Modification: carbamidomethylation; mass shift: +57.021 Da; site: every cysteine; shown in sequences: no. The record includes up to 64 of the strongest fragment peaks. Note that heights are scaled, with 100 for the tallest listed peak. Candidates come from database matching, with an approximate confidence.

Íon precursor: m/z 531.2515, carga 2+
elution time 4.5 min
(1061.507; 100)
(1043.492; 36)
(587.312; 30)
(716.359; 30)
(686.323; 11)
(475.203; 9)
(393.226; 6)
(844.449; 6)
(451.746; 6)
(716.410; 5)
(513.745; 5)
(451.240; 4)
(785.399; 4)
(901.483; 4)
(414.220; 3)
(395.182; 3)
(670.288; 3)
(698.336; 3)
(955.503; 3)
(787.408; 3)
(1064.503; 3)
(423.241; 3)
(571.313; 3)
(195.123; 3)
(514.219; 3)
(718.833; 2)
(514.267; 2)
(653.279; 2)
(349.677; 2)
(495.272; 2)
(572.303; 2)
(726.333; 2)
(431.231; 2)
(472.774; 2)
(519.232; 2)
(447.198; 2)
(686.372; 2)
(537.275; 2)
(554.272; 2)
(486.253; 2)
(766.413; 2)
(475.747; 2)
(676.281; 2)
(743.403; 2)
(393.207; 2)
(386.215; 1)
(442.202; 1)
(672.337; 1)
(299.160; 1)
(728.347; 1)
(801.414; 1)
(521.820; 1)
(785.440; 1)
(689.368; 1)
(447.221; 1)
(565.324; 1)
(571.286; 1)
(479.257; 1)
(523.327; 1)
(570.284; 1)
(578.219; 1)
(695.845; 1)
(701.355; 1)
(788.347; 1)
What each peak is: y_3 +FAR at 393.226, y_5 +GH at 587.312, y_6 +E at 716.359, y_7 +K at 844.449, y_8 +G at 901.483, y_8++ at 451.240, b_4 at 475.203, y_5-NH3 at 570.284, y_6-H2O at 698.336, y_6-H2O++ at 349.677, y_7-NH3++ at 414.220, b_5-H2O at 514.219, p at 1061.507
Peptide: CGKEGHFAR
Estimated probability: 99%
Mods: only the fixed ones
Elemental formula: C44H68N16O13S
Calculated monoisotopic mass: 1060.4872 Da
Backbone bonds with an ion: 5 of 8
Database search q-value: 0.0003
Measured neutral mass: 1060.488 Da
Residues whose order the peaks leave open: G5-H6, F7-R9

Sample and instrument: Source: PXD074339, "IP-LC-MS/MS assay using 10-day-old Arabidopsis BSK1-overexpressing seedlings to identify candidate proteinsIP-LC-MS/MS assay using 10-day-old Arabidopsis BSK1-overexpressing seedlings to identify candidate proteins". The sample material stems from Arabidopsis thaliana. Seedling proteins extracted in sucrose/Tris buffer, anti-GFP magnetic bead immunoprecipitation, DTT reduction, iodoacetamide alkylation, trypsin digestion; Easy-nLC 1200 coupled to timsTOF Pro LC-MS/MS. Sample details: material: seedlings; time: 10 days; extract: anti-GFP immunoprecipitation. Proteins were subjected to digestion with trypsin. Fragmentation was carried out by CID, with timsTOF Pro as the instrument.